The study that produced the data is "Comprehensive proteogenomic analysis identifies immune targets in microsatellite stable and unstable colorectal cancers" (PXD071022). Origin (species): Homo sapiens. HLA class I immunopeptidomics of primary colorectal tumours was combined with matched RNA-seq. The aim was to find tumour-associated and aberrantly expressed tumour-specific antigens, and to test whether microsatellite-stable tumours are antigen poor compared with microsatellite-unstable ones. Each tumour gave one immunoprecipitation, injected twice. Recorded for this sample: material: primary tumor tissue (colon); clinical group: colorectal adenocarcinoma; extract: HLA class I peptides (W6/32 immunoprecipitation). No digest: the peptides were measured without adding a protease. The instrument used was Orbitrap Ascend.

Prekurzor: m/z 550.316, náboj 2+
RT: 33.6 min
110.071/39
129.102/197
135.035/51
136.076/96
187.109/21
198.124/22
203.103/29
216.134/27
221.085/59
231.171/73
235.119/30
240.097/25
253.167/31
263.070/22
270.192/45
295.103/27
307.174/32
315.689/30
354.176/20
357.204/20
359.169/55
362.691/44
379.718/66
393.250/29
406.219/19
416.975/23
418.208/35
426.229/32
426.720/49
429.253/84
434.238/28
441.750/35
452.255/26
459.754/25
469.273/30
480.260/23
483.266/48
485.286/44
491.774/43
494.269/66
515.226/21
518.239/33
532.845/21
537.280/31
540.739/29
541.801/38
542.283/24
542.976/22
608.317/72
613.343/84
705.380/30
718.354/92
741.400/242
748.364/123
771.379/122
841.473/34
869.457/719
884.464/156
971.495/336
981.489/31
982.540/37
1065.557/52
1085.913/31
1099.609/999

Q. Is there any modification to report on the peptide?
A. No.

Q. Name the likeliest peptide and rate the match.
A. IRSQQQQLV
Estimated probability: 0.99

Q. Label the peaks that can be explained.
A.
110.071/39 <none>
129.102/197 <none>
135.035/51 <none>
136.076/96 <none>
187.109/21 <none>
198.124/22 <none>
203.103/29 <none>
216.134/27 <none>
221.085/59 <none>
231.171/73 <y2>
235.119/30 <none>
240.097/25 <none>
253.167/31 <b2-NH3>
263.070/22 <none>
270.192/45 <b2>
295.103/27 <none>
307.174/32 <b5^2+>
315.689/30 <none>
354.176/20 <none>
357.204/20 <none>
359.169/55 <none>
362.691/44 <b6-NH3^2+>
379.718/66 <none>
393.250/29 <none>
406.219/19 <none>
416.975/23 <none>
418.208/35 <none>
426.229/32 <b7-H2O^2+>
426.720/49 <b7-NH3^2+>
429.253/84 <none>
434.238/28 <none>
441.750/35 <none>
452.255/26 <none>
459.754/25 <none>
469.273/30 <y4-H2O>
480.260/23 <none>
483.266/48 <b8-NH3^2+>
485.286/44 <b4>
491.774/43 <b8^2+>
494.269/66 <none>
515.226/21 <none>
518.239/33 <none>
532.845/21 <none>
537.280/31 <none>
540.739/29 <none>
541.801/38 <parent-NH3^2+>
542.283/24 <none>
542.976/22 <none>
608.317/72 <none>
613.343/84 <b5>
705.380/30 <none>
718.354/92 <none>
741.400/242 <b6>
748.364/123 <none>
771.379/122 <none>
841.473/34 <none>
869.457/719 <b7>
884.464/156 <none>
971.495/336 <none>
981.489/31 <none>
982.540/37 <b8>
1065.557/52 <none>
1085.913/31 <none>
1099.609/999 <none>
Likely co-fragmented peptide: KSLYAARQY/2 at m/z 550.30, with 216.13 b2, 537.28 y4, 608.32 y5, 771.38 y6, 884.46 y7, 971.50 y8